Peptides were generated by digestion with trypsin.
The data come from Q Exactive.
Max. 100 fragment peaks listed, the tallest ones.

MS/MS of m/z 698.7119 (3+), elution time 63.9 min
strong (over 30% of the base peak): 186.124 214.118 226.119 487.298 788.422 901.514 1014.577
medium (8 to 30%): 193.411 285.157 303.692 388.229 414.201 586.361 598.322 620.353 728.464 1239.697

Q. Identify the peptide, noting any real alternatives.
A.
  NVAELAAADPQLLSDVVAAAR - very high

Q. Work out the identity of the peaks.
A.
186.124,a2
214.118,b2
226.119,internal PQ
285.157,b3
388.229,y4
414.201,b4
487.298,y5
586.361,y6
598.322,b6
620.353,y12++
788.422,y8
901.514,y9
1014.577,y10
1239.697,y12

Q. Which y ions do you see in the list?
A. y4, y5, y6, y8, y9, y10 and y12.